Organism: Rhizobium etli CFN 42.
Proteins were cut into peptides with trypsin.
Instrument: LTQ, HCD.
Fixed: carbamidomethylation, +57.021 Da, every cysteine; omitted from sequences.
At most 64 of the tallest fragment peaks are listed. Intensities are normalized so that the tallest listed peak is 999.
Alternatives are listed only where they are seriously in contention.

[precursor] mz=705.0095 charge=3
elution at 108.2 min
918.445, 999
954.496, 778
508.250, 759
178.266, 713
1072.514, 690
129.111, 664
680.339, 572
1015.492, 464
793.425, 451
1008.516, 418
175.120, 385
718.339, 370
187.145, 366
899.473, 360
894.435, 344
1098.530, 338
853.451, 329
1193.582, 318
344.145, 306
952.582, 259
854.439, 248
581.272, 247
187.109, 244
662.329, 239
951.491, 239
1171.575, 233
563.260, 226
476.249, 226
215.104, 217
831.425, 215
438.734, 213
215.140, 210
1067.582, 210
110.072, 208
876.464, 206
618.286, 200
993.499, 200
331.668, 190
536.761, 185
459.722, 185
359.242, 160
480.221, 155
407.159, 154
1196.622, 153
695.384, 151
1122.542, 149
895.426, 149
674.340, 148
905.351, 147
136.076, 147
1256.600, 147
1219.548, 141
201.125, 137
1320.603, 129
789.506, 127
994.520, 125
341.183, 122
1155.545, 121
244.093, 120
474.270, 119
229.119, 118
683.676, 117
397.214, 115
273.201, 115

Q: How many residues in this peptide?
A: A total of 20 residues.

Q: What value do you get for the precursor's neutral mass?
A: 2112.007 Da, obtained as 3 × (m/z − 1.00728).

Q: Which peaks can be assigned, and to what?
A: 175.120 = y1, 359.242 = y3, 474.270 = y4, 918.445 = y8, 459.722 = y8^2, 1015.492 = y9, 508.250 = y9^2, 1072.514 = y10, 536.761 = y10^2, 1219.548 = y11, 1320.603 = y12, 480.221 = b5, 581.272 = b6, 680.339 = b7, 793.425 = b8, 397.214 = b8^2, 1098.530 = b11, 854.439 = y8-64, 951.491 = y9-64, 476.249 = y9-64^2, 1008.516 = y10-64, 1155.545 = y11-64, 1256.600 = y12-64, 563.260 = b6-18, 662.329 = b7-18, 331.668 = b7-18^2, 876.464 = b9-18, 438.734 = b9-18^2, 683.676 = parent-64^3, 187.145 = int LT-28, 201.125 = int VT, 215.140 = int LT, 229.119 = int EV, 244.093 = int GGE, 110.072 = immonium H

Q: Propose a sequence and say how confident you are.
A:
1) HGGEVTVLTM[Oxidation]GPPM[Oxidation]AEDALR (prob. 99%)